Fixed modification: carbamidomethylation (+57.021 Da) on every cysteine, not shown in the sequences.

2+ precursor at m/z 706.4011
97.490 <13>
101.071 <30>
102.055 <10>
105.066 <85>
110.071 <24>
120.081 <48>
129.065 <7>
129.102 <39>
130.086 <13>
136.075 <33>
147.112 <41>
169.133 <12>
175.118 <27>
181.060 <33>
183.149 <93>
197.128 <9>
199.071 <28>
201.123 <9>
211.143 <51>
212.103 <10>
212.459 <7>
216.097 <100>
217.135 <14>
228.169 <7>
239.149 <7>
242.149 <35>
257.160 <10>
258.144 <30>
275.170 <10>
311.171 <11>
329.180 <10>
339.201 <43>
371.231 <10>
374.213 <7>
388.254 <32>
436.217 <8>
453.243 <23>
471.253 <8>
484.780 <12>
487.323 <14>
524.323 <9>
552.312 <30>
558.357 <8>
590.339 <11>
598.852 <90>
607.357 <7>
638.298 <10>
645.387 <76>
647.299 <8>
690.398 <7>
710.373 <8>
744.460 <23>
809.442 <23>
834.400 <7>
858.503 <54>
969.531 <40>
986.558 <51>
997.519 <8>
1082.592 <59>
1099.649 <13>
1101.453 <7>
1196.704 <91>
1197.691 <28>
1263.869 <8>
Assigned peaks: 147.112 (y1 +K), 275.170 (y2 +Q), 388.254 (y3 +L), 487.323 (y4 +V), 558.357 (y5 +A), 645.387 (y6 +S), 744.460 (y7 +V), 858.503 (y8 +N), 986.558 (y9 +Q), 1099.649 (y10 +L), 1196.704 (y11 +P), 598.852 (y11++), 216.097 (b2 +SQ), 129.102 (y1-H2O), 130.086 (y1-NH3), 257.160 (y2-H2O), 258.144 (y2-NH3), 371.231 (y3-NH3), 969.531 (y9-NH3), 484.780 (y9-H2O++), 590.339 (y11-NH3++), 199.071 (b2-NH3), 183.149 (internal-PL-CO), 211.143 (internal-PL), 242.149 (internal-LQ), 339.201 (internal-QPL), 453.243 (internal-PLQN), 552.312 (internal-PLQNV), 101.071 (immonium Q)
Best hit: SQPLQNVSAVLQK (99%)
Modifications: none; Formula: C61H106N18O20; Share of listed intensity explained: 65%; Bond coverage: 11 of 12; Taxon: Mus musculus; Measured neutral mass: 1410.788 Da

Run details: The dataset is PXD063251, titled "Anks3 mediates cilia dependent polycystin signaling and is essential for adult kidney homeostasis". The sample derives from Mus musculus. The sample: strain: Pkd1 flox/flox; Pax8rtTA; TetOCre; material: primary kidney cell culture; extract: anti-Anks3 immunoprecipitate, 75 kDa gel band. Enzymatic digestion was performed using trypsin. Acquired on Q Exactive Plus.